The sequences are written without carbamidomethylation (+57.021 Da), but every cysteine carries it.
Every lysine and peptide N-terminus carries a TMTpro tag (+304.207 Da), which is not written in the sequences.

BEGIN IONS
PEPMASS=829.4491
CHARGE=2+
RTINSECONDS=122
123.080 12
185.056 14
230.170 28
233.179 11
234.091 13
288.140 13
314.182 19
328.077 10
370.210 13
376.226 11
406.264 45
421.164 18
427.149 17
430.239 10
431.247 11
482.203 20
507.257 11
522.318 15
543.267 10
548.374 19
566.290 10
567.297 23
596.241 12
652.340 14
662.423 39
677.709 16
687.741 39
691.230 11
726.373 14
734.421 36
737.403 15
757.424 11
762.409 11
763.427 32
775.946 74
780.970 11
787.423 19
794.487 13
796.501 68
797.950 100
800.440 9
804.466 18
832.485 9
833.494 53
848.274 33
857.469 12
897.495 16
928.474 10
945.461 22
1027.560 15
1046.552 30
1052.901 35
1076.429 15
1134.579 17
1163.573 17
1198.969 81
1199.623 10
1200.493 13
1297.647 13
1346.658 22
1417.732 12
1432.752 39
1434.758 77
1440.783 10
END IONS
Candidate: TCPVM(+15.99)SGGPK (0.90)
Chemical formula: C58[13C]14H122N14[15N]4O21S2; Explained intensity: 11%; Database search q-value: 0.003; From protein: MOB kinase activator 3B (MOB3B, Q86TA1); Position in protein: 86-95; Measured neutral mass: 1656.884 Da
Assigned peaks: 406.264 (b1), 548.374 (y2), 566.290 (b2), 662.423 (y4), 734.421 (a4), 762.409 (b4), 832.485 (y6-CH4SO)

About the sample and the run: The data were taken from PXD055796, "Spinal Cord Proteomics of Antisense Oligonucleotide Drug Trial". The sample originates from Homo sapiens. Proteolysis: trypsin. Recorded with HCD fragmentation (instrument: Orbitrap Astral).